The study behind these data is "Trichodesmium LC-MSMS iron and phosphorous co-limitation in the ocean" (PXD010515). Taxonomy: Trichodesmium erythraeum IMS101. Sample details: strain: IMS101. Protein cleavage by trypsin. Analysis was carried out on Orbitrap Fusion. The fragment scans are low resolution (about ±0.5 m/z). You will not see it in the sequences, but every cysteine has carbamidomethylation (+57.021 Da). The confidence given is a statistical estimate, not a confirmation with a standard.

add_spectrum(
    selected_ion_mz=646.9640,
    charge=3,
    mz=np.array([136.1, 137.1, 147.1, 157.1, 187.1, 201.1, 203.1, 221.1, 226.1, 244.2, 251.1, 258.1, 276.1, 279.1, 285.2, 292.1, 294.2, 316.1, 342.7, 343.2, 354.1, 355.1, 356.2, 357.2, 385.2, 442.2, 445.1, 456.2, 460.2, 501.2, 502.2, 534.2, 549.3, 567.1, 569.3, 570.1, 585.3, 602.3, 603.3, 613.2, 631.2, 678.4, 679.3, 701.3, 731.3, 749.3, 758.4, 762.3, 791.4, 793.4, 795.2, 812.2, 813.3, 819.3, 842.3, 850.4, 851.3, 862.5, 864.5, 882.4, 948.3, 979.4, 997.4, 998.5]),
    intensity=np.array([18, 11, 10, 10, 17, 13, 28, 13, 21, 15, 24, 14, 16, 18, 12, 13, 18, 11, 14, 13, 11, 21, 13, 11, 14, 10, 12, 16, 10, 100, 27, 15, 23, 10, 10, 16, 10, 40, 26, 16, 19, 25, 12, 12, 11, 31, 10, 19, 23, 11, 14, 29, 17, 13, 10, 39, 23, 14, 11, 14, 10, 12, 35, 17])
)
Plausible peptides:
1. M[+15.9949]HCSVMGEEALEAAIFK (confidence 0.99)
PTMs: oxidation on M1
Calculated monoisotopic mass: 1937.8685 Da
Cleavages seen: 12 of 16
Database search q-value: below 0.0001
Protein's organism: Trichodesmium erythraeum
Precursor neutral mass: 1937.870 Da
Residues the ladder does not order: M1-H2, S4-V5, G7-E8, A14-I15
Peak labels:
  678.4 y6
  791.4 y7
  549.3 y5
  762.3 b6
  631.2 b5 or b11++
  294.2 y2
  613.2 b5-H2O
  276.1 y2-H2O
  862.5 y8
  679.3 y6 isotope
  285.2 b2
  445.1 b3
  731.3 b13++
  316.1 b5++
  147.1 y1
  948.3 b8
  460.2 y4-H2O